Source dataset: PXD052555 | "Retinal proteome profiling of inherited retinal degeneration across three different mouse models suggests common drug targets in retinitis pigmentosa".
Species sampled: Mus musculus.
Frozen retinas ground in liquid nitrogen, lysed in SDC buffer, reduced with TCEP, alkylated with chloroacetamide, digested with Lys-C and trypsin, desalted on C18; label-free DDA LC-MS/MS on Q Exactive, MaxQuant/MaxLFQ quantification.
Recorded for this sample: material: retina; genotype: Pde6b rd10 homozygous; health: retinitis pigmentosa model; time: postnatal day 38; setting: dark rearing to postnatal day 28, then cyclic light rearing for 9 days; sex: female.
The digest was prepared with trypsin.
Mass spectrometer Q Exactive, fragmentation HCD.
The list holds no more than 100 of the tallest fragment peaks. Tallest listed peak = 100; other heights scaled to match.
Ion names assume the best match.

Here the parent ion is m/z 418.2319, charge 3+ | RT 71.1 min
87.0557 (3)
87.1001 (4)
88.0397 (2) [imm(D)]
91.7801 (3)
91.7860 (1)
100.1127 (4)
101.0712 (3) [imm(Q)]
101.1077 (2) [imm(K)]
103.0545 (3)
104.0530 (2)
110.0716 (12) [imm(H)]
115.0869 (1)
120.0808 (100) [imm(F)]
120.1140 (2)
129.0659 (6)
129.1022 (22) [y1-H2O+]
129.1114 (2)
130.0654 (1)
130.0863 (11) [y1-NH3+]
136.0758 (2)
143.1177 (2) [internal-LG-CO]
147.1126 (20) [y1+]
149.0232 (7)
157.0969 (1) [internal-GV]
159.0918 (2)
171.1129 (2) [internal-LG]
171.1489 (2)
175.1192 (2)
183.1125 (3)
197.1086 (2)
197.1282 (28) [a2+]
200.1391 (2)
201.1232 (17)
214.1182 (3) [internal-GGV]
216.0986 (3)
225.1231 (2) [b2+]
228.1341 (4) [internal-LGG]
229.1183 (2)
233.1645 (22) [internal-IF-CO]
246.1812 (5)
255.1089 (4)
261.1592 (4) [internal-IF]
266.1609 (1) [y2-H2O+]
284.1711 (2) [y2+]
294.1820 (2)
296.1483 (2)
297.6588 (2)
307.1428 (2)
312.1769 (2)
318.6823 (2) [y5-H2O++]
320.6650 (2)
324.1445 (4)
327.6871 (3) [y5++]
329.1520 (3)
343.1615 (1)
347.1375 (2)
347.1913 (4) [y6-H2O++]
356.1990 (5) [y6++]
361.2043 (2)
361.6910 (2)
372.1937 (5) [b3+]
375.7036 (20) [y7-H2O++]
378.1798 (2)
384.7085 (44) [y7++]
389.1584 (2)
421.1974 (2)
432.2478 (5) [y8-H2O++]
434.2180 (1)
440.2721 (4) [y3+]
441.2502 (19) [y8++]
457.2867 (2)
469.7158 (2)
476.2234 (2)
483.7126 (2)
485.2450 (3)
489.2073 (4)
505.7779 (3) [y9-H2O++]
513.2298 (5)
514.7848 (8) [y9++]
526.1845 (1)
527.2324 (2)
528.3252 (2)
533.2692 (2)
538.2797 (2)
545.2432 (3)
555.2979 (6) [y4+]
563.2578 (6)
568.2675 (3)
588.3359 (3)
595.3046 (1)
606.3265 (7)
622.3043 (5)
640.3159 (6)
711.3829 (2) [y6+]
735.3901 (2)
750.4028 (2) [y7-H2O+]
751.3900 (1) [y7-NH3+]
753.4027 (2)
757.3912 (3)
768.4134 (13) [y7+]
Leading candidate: [Gln->pyro-Glu]-QIFLGGVDRHK
Assignment confidence: 99%
Close rivals: none
Modifications: cyclisation to pyroglutamate on the N-terminus
Elemental formula: C57H89N17O15
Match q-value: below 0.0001
Source protein: ADP/ATP translocase 1 (Slc25a4, P48962)
Location: 97-107
Likely interfering peptide: HWPFM[Oxidation]VVNDAGRPK/4 at m/z 418.21, with b2+ = 324.14 | b3+ = 421.20 | y4+ = 457.29 | y5+ = 528.33 | b4+ = 568.27 | y7+ = 757.39